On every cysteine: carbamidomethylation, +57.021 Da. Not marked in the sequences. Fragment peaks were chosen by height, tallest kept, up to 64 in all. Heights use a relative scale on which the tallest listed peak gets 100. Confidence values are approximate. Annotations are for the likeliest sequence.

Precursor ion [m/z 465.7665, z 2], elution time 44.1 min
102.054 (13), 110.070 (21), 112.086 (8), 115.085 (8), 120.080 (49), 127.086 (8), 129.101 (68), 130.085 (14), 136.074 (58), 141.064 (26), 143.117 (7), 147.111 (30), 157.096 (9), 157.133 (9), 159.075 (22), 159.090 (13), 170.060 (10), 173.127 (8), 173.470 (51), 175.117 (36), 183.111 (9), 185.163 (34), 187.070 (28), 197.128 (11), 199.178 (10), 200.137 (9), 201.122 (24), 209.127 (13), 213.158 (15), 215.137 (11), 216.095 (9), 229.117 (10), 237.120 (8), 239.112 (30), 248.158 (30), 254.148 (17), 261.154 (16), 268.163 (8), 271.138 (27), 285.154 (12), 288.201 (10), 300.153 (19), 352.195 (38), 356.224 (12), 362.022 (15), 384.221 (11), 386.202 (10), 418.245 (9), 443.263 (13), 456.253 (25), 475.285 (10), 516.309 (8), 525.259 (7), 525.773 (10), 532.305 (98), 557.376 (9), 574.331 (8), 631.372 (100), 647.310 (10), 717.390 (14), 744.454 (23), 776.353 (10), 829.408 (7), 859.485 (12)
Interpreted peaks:
- y1+, 147.111
- y2+, 248.158
- y4+, 475.285
- y5+, 532.305
- y6+, 631.372
- y7+, 744.454
- y8+, 859.485
- b2+, 187.070
- b3+, 300.153
- y1-H2O+, 129.101
- y1-NH3+, 130.085
- a2+, 159.075
- internal-VGN, 271.138
- internal-GNI, 285.154
- internal-IVGN, 384.221
- internal-GNIT, 386.202
Peptide call: ADIVGNITK 0.99
PTMs: none
Calculated mass: 929.5182 Da
Error: +0.3 ppm
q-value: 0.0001
Measured neutral mass: 929.518 Da

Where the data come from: The specimen is from Labeo rohita. SDS lysis, FASP trypsin digestion, C18 tip cleanup; 1 ug peptides on Easy-nLC 1200 with Orbitrap Fusion, 120 min gradient, DDA, label-free quantification. Experimental condition: material: intestine tissue; treatment: vehicle (PBS injection); time: 48 hours post infection. Protein digestion was performed with trypsin. The instrument in this experiment was Orbitrap Fusion; ions were fragmented by HCD.